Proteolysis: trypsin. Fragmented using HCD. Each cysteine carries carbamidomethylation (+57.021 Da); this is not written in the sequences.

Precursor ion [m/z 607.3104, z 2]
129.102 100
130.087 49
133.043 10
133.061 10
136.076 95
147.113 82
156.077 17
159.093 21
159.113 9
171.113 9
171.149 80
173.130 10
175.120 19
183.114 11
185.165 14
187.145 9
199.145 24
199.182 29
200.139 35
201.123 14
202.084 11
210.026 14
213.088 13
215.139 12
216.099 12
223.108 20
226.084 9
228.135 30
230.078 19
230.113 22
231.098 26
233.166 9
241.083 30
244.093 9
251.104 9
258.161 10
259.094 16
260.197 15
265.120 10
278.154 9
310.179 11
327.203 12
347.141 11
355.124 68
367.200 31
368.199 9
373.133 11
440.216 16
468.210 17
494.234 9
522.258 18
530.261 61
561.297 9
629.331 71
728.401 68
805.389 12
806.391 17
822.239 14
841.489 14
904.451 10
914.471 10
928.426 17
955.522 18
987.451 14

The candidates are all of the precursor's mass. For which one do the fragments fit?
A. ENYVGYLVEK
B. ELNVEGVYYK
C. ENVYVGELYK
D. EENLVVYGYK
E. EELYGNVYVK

The answer is D. Ion matches (b and y): 2 for A, 4 for B, 4 for C, 11 for D and 4 for E.

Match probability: 0.99
Ion assignments: y1 +K = 147.113 | y2 +Y = 310.179 | y3 +G = 367.200 | y4 +Y = 530.261 | y5 +V = 629.331 | y6 +V = 728.401 | y7 +L = 841.489 | y8 +N = 955.522 | b2 +EE = 259.094 | b3 +N = 373.133 | b8 = 904.451 | y1-H2O = 129.102 | y1-NH3 = 130.087 | b2-H2O = 241.083 | b3-H2O = 355.124 | b4-H2O = 468.210 | a2 = 231.098 | int VV-CO = 171.149 | int VV = 199.145 | int NL-CO = 200.139 | int EN-CO = 216.099 | int EN-H2O = 226.084 | int NL = 228.135 | int EN = 244.093 | int NLV = 327.203 | imm(Y) = 136.076